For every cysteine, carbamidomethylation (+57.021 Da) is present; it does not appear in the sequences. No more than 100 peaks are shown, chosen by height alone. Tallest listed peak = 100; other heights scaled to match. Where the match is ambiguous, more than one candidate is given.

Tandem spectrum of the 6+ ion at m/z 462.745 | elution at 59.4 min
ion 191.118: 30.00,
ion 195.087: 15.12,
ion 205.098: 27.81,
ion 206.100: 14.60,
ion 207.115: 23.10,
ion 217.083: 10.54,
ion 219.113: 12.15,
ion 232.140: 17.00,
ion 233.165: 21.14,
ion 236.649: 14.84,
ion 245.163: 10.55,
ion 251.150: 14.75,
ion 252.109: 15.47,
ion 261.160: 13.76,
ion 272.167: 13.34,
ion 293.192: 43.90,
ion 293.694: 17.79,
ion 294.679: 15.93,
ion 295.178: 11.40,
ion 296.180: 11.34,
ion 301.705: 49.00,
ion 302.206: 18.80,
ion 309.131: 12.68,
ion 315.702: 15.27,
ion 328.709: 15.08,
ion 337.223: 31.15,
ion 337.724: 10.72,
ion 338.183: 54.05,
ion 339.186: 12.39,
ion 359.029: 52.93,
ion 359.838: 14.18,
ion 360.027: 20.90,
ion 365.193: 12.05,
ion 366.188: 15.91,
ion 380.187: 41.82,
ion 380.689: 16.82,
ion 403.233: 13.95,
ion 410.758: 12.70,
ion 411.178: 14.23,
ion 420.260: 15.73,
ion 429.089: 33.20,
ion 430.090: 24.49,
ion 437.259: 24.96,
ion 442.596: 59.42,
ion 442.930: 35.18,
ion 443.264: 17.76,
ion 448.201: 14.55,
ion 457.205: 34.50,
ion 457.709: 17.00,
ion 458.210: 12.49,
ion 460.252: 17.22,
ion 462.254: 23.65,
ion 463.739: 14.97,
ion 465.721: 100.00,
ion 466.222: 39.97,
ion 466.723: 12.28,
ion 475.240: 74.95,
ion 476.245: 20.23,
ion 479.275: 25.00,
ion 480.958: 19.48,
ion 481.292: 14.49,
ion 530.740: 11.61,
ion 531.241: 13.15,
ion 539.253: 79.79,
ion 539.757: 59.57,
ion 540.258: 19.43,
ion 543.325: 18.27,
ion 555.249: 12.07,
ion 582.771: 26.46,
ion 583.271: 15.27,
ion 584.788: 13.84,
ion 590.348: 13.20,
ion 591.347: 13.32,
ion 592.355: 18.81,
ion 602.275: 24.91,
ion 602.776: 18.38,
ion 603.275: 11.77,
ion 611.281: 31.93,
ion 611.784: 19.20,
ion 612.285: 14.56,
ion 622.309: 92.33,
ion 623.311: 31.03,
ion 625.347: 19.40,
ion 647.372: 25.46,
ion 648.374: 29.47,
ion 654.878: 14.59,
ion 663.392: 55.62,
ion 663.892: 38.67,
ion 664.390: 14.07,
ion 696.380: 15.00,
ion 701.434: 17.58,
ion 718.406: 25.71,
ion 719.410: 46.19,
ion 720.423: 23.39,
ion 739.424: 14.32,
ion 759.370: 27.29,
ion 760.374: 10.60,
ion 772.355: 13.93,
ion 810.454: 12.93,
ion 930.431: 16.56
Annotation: 338.18: y2 | 475.24: y3 | 622.31: y4 | 759.37: y5 | 380.19: y5^2 | 930.43: y7 | 465.72: y7^2 | 539.25: y8^2 | 359.84: y8^3 | 582.77: y9^2 | 611.28: y10^2 | 420.26: b3 | 315.70: b5^2 | 701.43: b6 | 663.39: b12^2 | 442.60: b12^3 | 457.21: y7-NH3^2 | 530.74: y8-NH3^2 | 602.28: y10-H2O^2 | 403.23: b3-NH3 | 654.88: b12-NH3^2 | 191.12: AF-CO internal | 195.09: HG internal | 205.10: FG internal | 219.11: AF internal | 233.17: FL-CO internal | 251.15: IH internal | 252.11: NH internal | 261.16: FL internal | 309.13: GNH internal | 365.19: IHGG internal | 448.20: FHY internal | 339.19: y2 13C | 380.69: y5^2 13C | 442.93: b12^3 13C | 443.26: b12^3 13C2 | 457.71: y7-NH3^2 13C | 458.21: y7-NH3^2 13C2 | 466.22: y7^2 13C | 466.72: y7^2 13C2 | 476.25: y3 13C | 531.24: y8-NH3^2 13C | 539.76: y8^2 13C | 540.26: y8^2 13C2 | 583.27: y9^2 13C | 602.78: y10-H2O^2 13C | 603.28: y10-H2O^2 13C2 | 611.78: y10^2 13C | 612.29: y10^2 13C2 | 623.31: y4 13C | 663.89: b12^2 13C | 664.39: b12^2 13C2 | 760.37: y5 13C
Possible identities:
#1 KKYPLAFLIHGGPQGSFGNHFHYR - 0.50
#2 KKYPLAFIIHGGPQGSFGNHFHYR - 0.50
Mass alone cannot separate the I and L versions.
Neutral mass: 2770.426 Da

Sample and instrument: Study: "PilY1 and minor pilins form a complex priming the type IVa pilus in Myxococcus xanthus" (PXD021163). Sample: Myxococcus xanthus DK 1622. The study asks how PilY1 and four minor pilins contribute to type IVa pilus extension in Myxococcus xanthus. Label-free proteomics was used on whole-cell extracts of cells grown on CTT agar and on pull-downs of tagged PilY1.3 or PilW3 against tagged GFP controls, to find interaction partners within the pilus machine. Recorded for this sample: strain: DK1622 derivative. The digesting enzyme was trypsin. Mass spectrometer used: Q Exactive.